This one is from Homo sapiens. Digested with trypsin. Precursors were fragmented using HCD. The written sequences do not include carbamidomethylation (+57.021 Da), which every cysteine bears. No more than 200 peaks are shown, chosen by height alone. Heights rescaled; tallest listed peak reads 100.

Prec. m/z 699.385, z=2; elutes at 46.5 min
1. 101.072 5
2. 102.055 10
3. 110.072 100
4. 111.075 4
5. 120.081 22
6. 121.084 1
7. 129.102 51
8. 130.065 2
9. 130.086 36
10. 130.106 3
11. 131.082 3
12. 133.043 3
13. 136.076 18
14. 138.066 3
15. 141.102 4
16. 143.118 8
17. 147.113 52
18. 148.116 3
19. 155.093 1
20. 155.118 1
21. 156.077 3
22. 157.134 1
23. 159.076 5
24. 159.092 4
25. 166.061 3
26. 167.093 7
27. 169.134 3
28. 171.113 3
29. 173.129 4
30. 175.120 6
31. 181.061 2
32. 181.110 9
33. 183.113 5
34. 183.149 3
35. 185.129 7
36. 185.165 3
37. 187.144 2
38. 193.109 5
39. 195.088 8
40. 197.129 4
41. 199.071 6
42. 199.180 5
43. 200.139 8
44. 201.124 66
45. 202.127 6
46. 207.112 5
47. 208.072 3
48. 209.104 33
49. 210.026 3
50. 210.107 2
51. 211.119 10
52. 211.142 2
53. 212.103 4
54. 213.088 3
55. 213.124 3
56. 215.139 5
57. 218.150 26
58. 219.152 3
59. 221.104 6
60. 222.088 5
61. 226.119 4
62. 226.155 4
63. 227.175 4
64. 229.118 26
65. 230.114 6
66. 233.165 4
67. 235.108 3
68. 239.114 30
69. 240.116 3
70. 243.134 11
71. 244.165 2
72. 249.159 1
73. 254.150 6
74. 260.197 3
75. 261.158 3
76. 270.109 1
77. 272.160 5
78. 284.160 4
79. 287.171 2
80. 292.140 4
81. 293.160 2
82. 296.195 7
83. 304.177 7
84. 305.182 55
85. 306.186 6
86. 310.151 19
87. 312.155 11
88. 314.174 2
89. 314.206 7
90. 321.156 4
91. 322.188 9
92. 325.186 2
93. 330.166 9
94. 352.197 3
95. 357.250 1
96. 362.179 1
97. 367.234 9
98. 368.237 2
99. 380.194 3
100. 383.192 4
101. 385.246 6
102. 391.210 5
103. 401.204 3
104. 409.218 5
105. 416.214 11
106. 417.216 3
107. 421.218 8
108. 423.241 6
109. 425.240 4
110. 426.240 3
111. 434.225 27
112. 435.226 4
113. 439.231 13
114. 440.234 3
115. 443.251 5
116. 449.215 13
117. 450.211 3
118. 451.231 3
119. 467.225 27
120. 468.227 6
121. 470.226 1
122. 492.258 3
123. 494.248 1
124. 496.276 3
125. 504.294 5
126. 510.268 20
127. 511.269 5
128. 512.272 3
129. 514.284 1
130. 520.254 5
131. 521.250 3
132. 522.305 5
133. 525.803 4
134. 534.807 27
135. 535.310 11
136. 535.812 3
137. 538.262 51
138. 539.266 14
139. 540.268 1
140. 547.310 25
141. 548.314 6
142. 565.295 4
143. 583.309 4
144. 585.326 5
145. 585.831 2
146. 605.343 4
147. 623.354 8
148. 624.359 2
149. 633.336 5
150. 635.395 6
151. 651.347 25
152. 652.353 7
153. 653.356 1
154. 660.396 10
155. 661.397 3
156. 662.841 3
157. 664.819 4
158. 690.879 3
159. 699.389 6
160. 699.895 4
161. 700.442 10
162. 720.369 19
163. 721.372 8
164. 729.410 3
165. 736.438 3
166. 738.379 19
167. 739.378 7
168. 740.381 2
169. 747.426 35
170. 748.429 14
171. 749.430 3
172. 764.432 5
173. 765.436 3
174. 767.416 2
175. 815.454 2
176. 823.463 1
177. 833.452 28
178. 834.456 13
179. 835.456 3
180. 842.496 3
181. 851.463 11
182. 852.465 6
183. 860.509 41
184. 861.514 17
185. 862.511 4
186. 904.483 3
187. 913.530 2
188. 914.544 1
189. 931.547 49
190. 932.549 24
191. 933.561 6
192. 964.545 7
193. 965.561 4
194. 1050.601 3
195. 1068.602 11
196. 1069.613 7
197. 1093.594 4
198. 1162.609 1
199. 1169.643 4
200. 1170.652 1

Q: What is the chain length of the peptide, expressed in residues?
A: 13 residues in total.

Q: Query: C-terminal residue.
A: K, that is, lysine.

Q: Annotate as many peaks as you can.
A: immonium E = 102.06 | immonium H = 110.07 | immonium H M+1 = 111.08 | y1-H2O+ = 129.10 | y1-NH3+ = 130.09 | y1-H2O+ M+1 = 130.11 | internal SA-CO = 131.08 | y1+ = 147.11 | y1+ M+1 = 148.12 | internal AI-CO = 157.13 | internal SA = 159.08 | internal HA-CO = 181.11 | internal AI = 185.13 | internal LT-CO = 187.14 | internal LT-H2O = 197.13 | internal IL-CO = 199.18 | y2-H2O+ = 200.14 | a2+ = 201.12 | a2+ M+1 = 202.13 | internal HA = 209.10 | internal HA M+1 = 210.11 | internal TH-CO = 211.12 | internal LT = 215.14 | y2+ = 218.15 | y2+ M+1 = 219.15 | internal TH-H2O = 221.10 | internal IL = 227.18 | b2+ = 229.12 | internal TH = 239.11 | internal TH M+1 = 240.12 | internal LE = 243.13 | internal AIS-H2O = 254.15 | internal AIS = 272.16 | y3-H2O+ = 287.17 | internal THA-H2O = 292.14 | internal ISI-H2O = 296.20 | y3+ = 305.18 | y3+ M+1 = 306.19 | internal THA = 310.15 | b3-H2O+ = 312.16 | internal ISI = 314.21 | y6-NH3++ = 322.19 | b3+ = 330.17 | internal LTH = 352.20 | internal AISI = 385.25 | internal LESA = 401.20 | internal HAIS = 409.22 | y4-H2O+ = 416.21 | y4-H2O+ M+1 = 417.22 | y4+ = 434.23 | y4+ M+1 = 435.23 | a4+ = 439.23 | a4+ M+1 = 440.23 | internal SILE = 443.25 | b4-H2O+ = 449.22 | b4+ = 467.23 | b4+ M+1 = 468.23 | a5+ = 510.27 | a5+ M+1 = 511.27 | b5-H2O+ = 520.25 | y10-H2O++ = 525.80 | y10++ = 534.81 | y10++ M+1 = 535.31 | y10++ M+2 = 535.81 | b5+ = 538.26 | b5+ M+1 = 539.27 | b5+ M+2 = 540.27 | y5+ = 547.31 | y5+ M+1 = 548.31 | y11++ = 585.33 | y11++ M+1 = 585.83 | a6+ = 623.35 | a6+ M+1 = 624.36 | b6-H2O+ = 633.34 | b6+ = 651.35 | b6+ M+1 = 652.35 | b6+ M+2 = 653.36 | y6+ = 660.40 | y6+ M+1 = 661.40 | p-NH3++ = 690.88 | p++ = 699.39 | p++ M+1 = 699.90 | b7-H2O+ = 720.37 | b7-H2O+ M+1 = 721.37 | y7-H2O+ = 729.41 | b7+ = 738.38 | b7+ M+1 = 739.38 | b7+ M+2 = 740.38 | y7+ = 747.43 | y7+ M+1 = 748.43 | y7+ M+2 = 749.43 | a8+ = 823.46 | b8-H2O+ = 833.45 | b8-H2O+ M+1 = 834.46 | b8-H2O+ M+2 = 835.46 | y8-H2O+ = 842.50 | b8+ = 851.46 | b8+ M+1 = 852.47 | y8+ = 860.51 | y8+ M+1 = 861.51 | y8+ M+2 = 862.51 | y9-H2O+ = 913.53 | y9+ = 931.55 | y9+ M+1 = 932.55 | b9+ = 964.55 | y10-H2O+ = 1050.60 | y10+ = 1068.60 | y10+ M+1 = 1069.61 | b10+ = 1093.59 | b11-H2O+ = 1162.61 | y11+ = 1169.64 | y11+ M+1 = 1170.65

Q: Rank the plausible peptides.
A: {"DLTHAISILESAK": "confident"}

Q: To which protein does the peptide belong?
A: Leucine-rich repeat-containing protein 37A (LRRC37A, A6NMS7), residues 1274 to 1286; it is shared, with other genes numbering 2.